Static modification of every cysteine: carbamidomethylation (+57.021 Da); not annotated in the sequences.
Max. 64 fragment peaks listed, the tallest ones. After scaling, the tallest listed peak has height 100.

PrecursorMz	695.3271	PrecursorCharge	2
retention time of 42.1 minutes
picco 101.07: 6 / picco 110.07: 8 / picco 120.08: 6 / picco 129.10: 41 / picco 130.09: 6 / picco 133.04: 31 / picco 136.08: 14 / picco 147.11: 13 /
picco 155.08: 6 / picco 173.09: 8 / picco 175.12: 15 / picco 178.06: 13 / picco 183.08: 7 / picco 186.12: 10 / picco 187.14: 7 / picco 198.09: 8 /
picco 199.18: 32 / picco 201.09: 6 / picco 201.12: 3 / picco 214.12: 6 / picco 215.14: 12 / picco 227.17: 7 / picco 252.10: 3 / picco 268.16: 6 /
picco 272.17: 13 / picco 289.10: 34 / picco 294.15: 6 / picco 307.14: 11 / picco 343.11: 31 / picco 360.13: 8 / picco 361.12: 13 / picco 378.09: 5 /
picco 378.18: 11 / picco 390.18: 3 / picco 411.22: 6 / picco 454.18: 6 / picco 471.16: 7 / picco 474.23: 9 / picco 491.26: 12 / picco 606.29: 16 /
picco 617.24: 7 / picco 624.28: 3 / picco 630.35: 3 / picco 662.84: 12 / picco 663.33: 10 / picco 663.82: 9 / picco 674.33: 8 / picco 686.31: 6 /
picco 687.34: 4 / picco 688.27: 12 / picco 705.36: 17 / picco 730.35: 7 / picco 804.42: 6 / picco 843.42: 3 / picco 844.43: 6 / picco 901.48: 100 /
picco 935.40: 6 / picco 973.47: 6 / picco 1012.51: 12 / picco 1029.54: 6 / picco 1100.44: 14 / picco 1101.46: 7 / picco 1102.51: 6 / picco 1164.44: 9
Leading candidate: EACQPVVDIACK
Certainty: near certain, 99%
Precursor error: -2.3 ppm; Backbone bonds with an ion: 10 of 11; Protein: Golgi apparatus protein 1 (A0A7M7H793); Location: 465-476
Annotation:
picco 101.07: 6 = imm. Q / picco 110.07: 8 = unknown / picco 120.08: 6 = unknown / picco 129.10: 41 = y(1)-H2O / picco 130.09: 6 = y(1)-NH3 / picco 133.04: 31 = imm. C(cam) / picco 136.08: 14 = unknown / picco 147.11: 13 = y(1) /
picco 155.08: 6 = unknown / picco 173.09: 8 = a(2) / picco 175.12: 15 = unknown / picco 178.06: 13 = unknown / picco 183.08: 7 = b(2)-H2O / picco 186.12: 10 = unknown / picco 187.14: 7 = unknown / picco 198.09: 8 = unknown /
picco 199.18: 32 = unknown / picco 201.09: 6 = b(2) / picco 201.12: 3 = unknown / picco 214.12: 6 = unknown / picco 215.14: 12 = unknown / picco 227.17: 7 = unknown / picco 252.10: 3 = unknown / picco 268.16: 6 = unknown /
picco 272.17: 13 = unknown / picco 289.10: 34 = unknown / picco 294.15: 6 = unknown / picco 307.14: 11 = y(2) / picco 343.11: 31 = b(3)-H2O / picco 360.13: 8 = internal ACQ / picco 361.12: 13 = b(3) / picco 378.09: 5 = unknown /
picco 378.18: 11 = y(3) / picco 390.18: 3 = unknown / picco 411.22: 6 = internal PVVD / picco 454.18: 6 = unknown / picco 471.16: 7 = b(4)-H2O / picco 474.23: 9 = unknown / picco 491.26: 12 = y(4) / picco 606.29: 16 = y(5) /
picco 617.24: 7 = unknown / picco 624.28: 3 = unknown / picco 630.35: 3 = unknown / picco 662.84: 12 = unknown / picco 663.33: 10 = unknown / picco 663.82: 9 = unknown / picco 674.33: 8 = unknown / picco 686.31: 6 = unknown /
picco 687.34: 4 = y(6)-H2O / picco 688.27: 12 = unknown / picco 705.36: 17 = y(6) / picco 730.35: 7 = unknown / picco 804.42: 6 = y(7) / picco 843.42: 3 = unknown / picco 844.43: 6 = unknown / picco 901.48: 100 = y(8) /
picco 935.40: 6 = unknown / picco 973.47: 6 = unknown / picco 1012.51: 12 = y(9)-NH3 / picco 1029.54: 6 = y(9) / picco 1100.44: 14 = unknown / picco 1101.46: 7 = unknown / picco 1102.51: 6 = unknown / picco 1164.44: 9 = unknown
Likely co-fragmented peptide: LIDDM(+15.99)VAYCM(+15.99)K, charge 2, m/z 695.81; its peaks: 227.17 b(2), 294.15 y(2), 454.18 y(3), 617.24 y(4), 688.27 y(5), 1164.44 y(9)

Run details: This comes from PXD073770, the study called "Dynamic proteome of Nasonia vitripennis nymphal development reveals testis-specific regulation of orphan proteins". Sample species: Nasonia vitripennis. Enzymatic digestion was performed using trypsin. The instrument was Q Exactive HF.